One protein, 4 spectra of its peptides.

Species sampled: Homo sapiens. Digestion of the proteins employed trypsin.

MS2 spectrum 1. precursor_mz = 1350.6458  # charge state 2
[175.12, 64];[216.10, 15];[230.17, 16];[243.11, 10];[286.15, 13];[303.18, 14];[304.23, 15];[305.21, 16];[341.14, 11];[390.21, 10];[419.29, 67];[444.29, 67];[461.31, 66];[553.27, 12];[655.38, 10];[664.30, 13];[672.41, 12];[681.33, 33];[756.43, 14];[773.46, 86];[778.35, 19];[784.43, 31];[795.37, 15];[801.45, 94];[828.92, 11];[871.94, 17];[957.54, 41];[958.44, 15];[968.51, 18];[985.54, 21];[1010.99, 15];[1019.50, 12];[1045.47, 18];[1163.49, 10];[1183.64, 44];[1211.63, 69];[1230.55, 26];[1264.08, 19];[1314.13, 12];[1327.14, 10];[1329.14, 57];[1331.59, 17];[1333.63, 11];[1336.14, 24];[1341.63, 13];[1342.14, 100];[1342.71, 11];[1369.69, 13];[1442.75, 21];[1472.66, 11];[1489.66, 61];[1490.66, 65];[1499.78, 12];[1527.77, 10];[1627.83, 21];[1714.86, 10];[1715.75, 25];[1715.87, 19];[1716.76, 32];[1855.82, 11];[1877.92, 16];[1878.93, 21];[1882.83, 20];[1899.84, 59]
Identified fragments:
- 175.12: y1
- 216.10: internal-QS
- 243.11: internal-NQ
- 286.15: y2-NH3
- 303.18: y2
- 305.21: tag ion
- 341.14: internal-PGGE
- 390.21: y3
- 461.31: b1
- 553.27: y4
- 655.38: b4-NH3
- 664.30: y5-NH3
- 672.41: b4
- 681.33: y5
- 773.46: a5
- 778.35: y6-NH3
- 784.43: b5-NH3
- 795.37: y6
- 801.45: b5
- 871.94: b15^2+
- 957.54: a7
- 958.44: y7
- 968.51: b7-NH3
- 985.54: b7
- 1045.47: y8
- 1183.64: a9
- 1211.63: b9
- 1230.55: y10
- 1331.59: y11
- 1341.63: p-H2O^2+
- 1342.14: p-NH3^2+
- 1369.69: b11
- 1489.66: y13
- 1490.66: y13 M+1
- 1499.78: a13
- 1527.77: b13
- 1715.75: y15
- 1716.76: y15 M+1
- 1882.83: y17-NH3
- 1899.84: y17
Call: (tmtpro)-RPGGEPSPEGTTGQSYNQYSQR 0.99

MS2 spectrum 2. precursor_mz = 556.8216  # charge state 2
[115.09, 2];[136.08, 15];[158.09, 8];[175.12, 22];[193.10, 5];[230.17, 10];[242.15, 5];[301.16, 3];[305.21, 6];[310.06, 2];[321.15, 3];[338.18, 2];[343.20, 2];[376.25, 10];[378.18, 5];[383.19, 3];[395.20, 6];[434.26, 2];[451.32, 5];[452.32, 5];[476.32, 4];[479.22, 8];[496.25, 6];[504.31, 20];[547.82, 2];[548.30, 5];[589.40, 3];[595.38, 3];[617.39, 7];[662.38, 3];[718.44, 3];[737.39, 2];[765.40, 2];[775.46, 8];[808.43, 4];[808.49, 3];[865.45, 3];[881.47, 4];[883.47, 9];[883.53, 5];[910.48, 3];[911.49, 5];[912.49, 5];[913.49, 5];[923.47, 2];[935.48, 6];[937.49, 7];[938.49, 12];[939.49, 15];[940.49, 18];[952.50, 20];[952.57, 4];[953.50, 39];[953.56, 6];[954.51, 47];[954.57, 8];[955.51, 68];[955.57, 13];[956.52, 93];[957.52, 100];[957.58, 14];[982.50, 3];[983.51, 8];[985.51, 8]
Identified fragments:
- 136.08: imm Y
- 158.09: y1-NH3
- 175.12: y1
- 305.21: tag ion
- 321.15: y2-NH3
- 338.18: y2
- 376.25: b1
- 378.18: y3-NH3
- 395.20: y3
- 476.32: a2
- 479.22: y4-NH3
- 496.25: y4
- 504.31: b2
- 547.82: p-H2O^2+
- 589.40: a3
- 617.39: b3
- 718.44: b4
- 737.39: y6
- 775.46: b5
Call: (tmtpro)-AQITGYR 0.99

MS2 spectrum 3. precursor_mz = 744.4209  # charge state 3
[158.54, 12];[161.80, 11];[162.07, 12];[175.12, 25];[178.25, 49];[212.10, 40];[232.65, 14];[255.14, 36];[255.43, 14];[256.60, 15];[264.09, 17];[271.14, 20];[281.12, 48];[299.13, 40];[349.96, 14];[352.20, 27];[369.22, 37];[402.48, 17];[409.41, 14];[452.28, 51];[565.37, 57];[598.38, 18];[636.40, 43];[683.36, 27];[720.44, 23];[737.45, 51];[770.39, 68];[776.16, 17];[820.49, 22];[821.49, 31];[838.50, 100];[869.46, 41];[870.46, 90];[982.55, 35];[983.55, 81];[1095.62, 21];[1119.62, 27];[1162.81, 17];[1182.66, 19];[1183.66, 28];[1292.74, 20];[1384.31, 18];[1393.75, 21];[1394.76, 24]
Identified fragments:
- 175.12: y1
- 212.10: internal-PN
- 255.14: y2-NH3
- 281.12: internal-PNS-H2O
- 299.13: internal-PNS
- 352.20: y3-NH3
- 369.22: y3
- 452.28: b1
- 565.37: b2
- 636.40: b3
- 683.36: y5
- 737.45: b4
- 770.39: y6
- 820.49: b5-H2O
- 838.50: b5
- 869.46: y7
- 982.55: y8
- 1095.62: y9
- 1182.66: y10
- 1183.66: y10 M+1
- 1393.75: y12
- 1394.76: y12 M+1
Call: (tmtpro)-FLATTPNSLLVSWQPPR 0.99

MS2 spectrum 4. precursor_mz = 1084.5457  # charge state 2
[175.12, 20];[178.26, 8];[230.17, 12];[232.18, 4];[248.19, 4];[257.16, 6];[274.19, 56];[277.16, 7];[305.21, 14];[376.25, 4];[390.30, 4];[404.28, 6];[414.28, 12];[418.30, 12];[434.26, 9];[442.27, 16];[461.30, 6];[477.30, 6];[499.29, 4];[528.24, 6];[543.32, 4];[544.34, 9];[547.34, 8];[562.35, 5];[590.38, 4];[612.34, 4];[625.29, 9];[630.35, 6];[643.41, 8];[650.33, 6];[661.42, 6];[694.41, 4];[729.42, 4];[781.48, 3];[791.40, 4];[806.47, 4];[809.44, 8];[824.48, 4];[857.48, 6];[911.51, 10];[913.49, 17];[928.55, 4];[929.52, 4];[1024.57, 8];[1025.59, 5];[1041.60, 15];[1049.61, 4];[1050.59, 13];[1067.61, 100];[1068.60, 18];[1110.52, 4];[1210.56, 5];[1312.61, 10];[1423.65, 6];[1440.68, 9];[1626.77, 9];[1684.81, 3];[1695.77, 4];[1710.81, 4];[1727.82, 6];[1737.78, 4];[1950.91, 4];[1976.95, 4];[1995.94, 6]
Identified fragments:
- 175.12: y1
- 257.16: y2-NH3
- 274.19: y2
- 305.21: tag ion
- 414.28: a1
- 442.27: b1
- 543.32: b2
- 612.34: b3-H2O
- 630.35: b3
- 729.42: b4
- 791.40: y7
- 857.48: b5
- 1210.56: y12
- 1976.95: b17-NH3
Call: (tmtpro)-HTSVQTTSSGSGPFTDVR 0.99

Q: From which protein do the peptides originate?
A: Fibronectin (FN1, P02751).